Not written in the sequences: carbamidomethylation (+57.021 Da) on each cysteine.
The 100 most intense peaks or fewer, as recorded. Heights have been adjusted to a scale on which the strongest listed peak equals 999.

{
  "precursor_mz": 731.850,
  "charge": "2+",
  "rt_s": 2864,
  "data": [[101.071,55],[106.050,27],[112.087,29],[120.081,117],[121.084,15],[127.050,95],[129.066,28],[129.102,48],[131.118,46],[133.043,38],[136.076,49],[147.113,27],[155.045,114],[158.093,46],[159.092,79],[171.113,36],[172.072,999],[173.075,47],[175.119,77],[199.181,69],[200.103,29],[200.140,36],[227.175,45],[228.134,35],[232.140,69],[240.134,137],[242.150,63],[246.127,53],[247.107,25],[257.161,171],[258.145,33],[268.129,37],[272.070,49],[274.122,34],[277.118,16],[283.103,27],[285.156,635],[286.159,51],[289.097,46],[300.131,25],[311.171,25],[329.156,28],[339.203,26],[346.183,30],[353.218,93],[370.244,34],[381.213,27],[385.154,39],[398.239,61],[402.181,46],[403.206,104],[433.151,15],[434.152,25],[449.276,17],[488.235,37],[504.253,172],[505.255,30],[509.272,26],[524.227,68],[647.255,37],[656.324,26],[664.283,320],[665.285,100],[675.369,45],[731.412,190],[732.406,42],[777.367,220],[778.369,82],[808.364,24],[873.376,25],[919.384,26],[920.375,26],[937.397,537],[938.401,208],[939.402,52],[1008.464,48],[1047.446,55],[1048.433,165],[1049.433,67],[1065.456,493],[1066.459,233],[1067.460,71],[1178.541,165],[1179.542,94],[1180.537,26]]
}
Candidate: GNLLQCICTGNGR
Assignment confidence: 99%
Mods: only the fixed ones; Formula: C57H99N21O20S2; Calculated mass: 1461.6817 Da; Share of listed intensity explained: 81%; Bonds covered: 11 of 12; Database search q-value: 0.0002; Protein: Fibronectin (FN1, Q28377); Precursor neutral mass: 1461.685 Da
Peaks accounted for:
* 175.119 = y1 +R
* 232.140 = y2 +G
* 346.183 = y3 +N
* 403.206 = y4 +G
* 504.253 = y5 +T
* 664.283 = y6 +C
* 777.367 = y7 +I
* 937.397 = y8 +C
* 1065.456 = y9 +Q
* 1178.541 = y10 +L
* 172.072 = b2 +GN
* 285.156 = b3 +L
* 398.239 = b4 +L
* 158.093 = y1-NH3
* 329.156 = y3-NH3
* 647.255 = y6-NH3
* 919.384 = y8-H2O
* 920.375 = y8-NH3
* 1047.446 = y9-H2O
* 1048.433 = y9-NH3
* 524.227 = y9-H2O²⁺
* 155.045 = b2-NH3
* 268.129 = b3-NH3
* 381.213 = b4-NH3
* 509.272 = b5-NH3
* 257.161 = a3
* 370.244 = a4
* 199.181 = internal LL-CO
* 200.140 = internal NL-CO
* 227.175 = internal LL
* 228.134 = internal NL
* 242.150 = internal LQ
* 246.127 = internal CI-CO
* 274.122 = internal CI
* 289.097 = internal QC
* 402.181 = internal LQC
* 433.151 = internal CTGN
* 434.152 = internal CIC
* 101.071 = Imm-Q
* 112.087 = Imm-R-NH3
* 133.043 = Imm-C(cam)
* 173.075 = b2+i
* 286.159 = b3+i
* 505.255 = y5+i
* 665.285 = y6+i
* 778.369 = y7+i
* 938.401 = y8+i
* 939.402 = y8+2i
* 1049.433 = y9-NH3+i
* 1066.459 = y9+i
* 1067.460 = y9+2i
* 1179.542 = y10+i
* 1180.537 = y10+2i

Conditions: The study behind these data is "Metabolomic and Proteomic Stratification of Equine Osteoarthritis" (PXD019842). The sample comes from Equus caballus. Sample conditions: material: synovial fluid; extract: ProteoMiner depleted. Enzymatic digestion was performed using trypsin. Instrument = Q Exactive.